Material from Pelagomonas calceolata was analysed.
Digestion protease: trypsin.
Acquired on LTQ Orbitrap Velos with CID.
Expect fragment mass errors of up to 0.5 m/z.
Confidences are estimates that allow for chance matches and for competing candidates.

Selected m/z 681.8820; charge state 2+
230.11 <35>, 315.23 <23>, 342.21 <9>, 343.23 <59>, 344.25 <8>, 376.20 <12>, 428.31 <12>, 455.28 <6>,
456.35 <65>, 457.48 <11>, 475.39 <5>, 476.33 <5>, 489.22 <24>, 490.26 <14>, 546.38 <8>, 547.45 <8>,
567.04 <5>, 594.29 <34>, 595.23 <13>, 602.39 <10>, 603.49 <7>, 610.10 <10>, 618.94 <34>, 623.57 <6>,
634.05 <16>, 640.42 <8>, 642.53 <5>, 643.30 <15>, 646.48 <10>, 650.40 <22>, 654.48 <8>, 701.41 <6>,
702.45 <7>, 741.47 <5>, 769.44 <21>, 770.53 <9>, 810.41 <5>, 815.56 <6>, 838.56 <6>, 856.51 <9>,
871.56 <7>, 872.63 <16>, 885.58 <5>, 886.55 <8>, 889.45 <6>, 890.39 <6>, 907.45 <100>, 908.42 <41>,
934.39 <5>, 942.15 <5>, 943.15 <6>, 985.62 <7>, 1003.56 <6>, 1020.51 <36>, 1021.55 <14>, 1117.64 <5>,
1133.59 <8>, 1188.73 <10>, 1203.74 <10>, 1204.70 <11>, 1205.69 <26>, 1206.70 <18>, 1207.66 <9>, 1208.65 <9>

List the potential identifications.
[+229.1629]-LLPSESFNAR
Confidence: 0.99

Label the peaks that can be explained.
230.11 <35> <?>, 315.23 <23> <a1>, 342.21 <9> <y3-H2O>, 343.23 <59> <b1>, 344.25 <8> <?>, 376.20 <12> <?>, 428.31 <12> <a2>, 455.28 <6> <?>,
456.35 <65> <b2>, 457.48 <11> <b2 isotope>, 475.39 <5> <?>, 476.33 <5> <?>, 489.22 <24> <y4-H2O>, 490.26 <14> <?>, 546.38 <8> <?>, 547.45 <8> <?>,
567.04 <5> <?>, 594.29 <34> <y5>, 595.23 <13> <y5 isotope>, 602.39 <10> <?>, 603.49 <7> <?>, 610.10 <10> <?>, 618.94 <34> <?>, 623.57 <6> <?>,
634.05 <16> <?>, 640.42 <8> <b4>, 642.53 <5> <?>, 643.30 <15> <?>, 646.48 <10> <?>, 650.40 <22> <?>, 654.48 <8> <?>, 701.41 <6> <?>,
702.45 <7> <?>, 741.47 <5> <a5>, 769.44 <21> <b5>, 770.53 <9> <b5 isotope>, 810.41 <5> <y7>, 815.56 <6> <?>, 838.56 <6> <b6-H2O>, 856.51 <9> <b6>,
871.56 <7> <?>, 872.63 <16> <?>, 885.58 <5> <?>, 886.55 <8> <?>, 889.45 <6> <y8-H2O>, 890.39 <6> <y8-NH3>, 907.45 <100> <y8>, 908.42 <41> <y8 isotope>,
934.39 <5> <?>, 942.15 <5> <?>, 943.15 <6> <?>, 985.62 <7> <b7-H2O>, 1003.56 <6> <b7>, 1020.51 <36> <y9>, 1021.55 <14> <y9 isotope>, 1117.64 <5> <b8>,
1133.59 <8> <?>, 1188.73 <10> <b9>, 1203.74 <10> <?>, 1204.70 <11> <?>, 1205.69 <26> <?>, 1206.70 <18> <?>, 1207.66 <9> <?>, 1208.65 <9> <?>

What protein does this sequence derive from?
ER membrane protein complex subunit 3 (PCAL00307_LOCUS22682, A0A7S4A988), residues 72 to 81.